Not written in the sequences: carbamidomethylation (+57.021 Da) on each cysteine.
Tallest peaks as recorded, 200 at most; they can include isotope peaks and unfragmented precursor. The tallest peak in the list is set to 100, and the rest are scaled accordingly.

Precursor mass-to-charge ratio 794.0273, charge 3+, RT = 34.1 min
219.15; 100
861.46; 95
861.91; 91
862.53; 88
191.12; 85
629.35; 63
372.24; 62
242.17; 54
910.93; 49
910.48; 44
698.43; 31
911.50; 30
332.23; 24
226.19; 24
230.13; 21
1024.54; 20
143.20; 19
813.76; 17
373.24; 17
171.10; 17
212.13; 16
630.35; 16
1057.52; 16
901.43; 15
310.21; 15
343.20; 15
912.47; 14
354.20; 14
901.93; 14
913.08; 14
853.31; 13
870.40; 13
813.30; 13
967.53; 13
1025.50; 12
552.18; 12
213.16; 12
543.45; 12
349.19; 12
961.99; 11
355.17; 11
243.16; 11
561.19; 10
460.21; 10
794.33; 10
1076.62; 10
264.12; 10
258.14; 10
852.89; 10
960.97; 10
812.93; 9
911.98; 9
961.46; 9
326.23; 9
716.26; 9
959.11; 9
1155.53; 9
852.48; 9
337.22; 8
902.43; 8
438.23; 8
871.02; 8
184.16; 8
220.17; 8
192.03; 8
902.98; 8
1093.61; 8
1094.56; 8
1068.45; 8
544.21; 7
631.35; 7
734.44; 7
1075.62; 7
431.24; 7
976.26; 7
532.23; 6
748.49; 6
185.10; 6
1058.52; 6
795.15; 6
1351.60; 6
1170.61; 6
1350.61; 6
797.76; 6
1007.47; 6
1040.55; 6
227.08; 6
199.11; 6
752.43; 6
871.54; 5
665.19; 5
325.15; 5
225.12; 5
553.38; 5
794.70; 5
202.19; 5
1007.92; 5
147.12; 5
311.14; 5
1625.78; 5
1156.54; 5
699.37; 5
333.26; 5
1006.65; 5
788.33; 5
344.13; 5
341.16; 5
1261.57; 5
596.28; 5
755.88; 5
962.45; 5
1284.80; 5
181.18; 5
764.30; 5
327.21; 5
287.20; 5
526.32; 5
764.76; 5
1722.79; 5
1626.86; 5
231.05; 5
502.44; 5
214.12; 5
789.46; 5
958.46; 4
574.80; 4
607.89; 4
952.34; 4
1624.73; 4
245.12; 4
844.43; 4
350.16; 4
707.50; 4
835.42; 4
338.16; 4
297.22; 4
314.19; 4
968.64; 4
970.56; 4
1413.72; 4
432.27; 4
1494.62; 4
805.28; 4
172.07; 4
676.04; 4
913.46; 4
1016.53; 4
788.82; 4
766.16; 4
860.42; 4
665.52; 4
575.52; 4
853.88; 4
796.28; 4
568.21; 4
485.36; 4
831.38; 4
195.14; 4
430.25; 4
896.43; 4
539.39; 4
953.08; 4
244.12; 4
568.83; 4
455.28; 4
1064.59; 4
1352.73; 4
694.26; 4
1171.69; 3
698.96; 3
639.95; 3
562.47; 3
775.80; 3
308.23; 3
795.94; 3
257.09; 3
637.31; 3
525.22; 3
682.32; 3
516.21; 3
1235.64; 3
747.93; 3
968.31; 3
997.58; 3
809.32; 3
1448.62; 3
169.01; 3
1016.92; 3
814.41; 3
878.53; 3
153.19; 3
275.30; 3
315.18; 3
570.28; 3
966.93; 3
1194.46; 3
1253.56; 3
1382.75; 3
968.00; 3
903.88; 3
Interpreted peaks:
- 147.12: y1+
- 275.30: y2+
- 372.24: y3+
- 532.23: y4+
- 629.35: y5+
- 1155.53: y10+
- 1382.75: y12+
- 1625.78: y14+
- 813.76: y14++
- 1722.79: y15+
- 861.91: y15++
- 910.48: y16++
- 960.97: y17++
- 219.15: b2+
- 332.23: b3+
- 460.21: b4+
- 561.19: b5+
- 870.40: b8+
- 258.14: y2-NH3+
- 354.20: y3-H2O+
- 698.43: y6-H3PO4+
- 1057.52: y10-H3PO4+
- 1170.61: y11-H3PO4+
- 852.89: y15-H2O++
- 901.43: y16-H2O++
- 543.45: b5-H2O+
- 852.48: b8-H2O+
- 191.12: a2+
- 373.24: y3+ isotope
- 630.35: y5+ isotope
- 1058.52: y10-H3PO4+ isotope
- 1156.54: y10+ isotope
- 1171.69: y11-H3PO4+ isotope
- 1626.86: y14+ isotope
Likeliest peptide: SMLQTPPDQNLSGSKS[+79.9663]PCPQK - weak; alternatively SMLQTPPDQNLSGS[+79.9663]KSPCPQK - weak; alternatively SMLQTPPDQNLS[+79.9663]GSKSPCPQK - very weak
Localization is not certain.
Protein match: Serine/arginine repetitive matrix protein 2 (Srrm2, Q8BTI8)
Position in protein: 969-989
Taxon: Mus musculus

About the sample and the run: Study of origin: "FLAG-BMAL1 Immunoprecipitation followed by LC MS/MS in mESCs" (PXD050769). Source species: Mus musculus. Recorded for this sample: strain: embryonic stem cells; material: nuclear extract; genotype: FLAG-BMAL1 expressing; treatment: anti-FLAG immunoprecipitation; extract: anti-FLAG pull-down, on-bead tryptic digest. Proteins were digested with trypsin. The instrument was LTQ Orbitrap, and the fragmentation method was HCD. Fragments were measured at unit resolution, so match them within 0.5 m/z.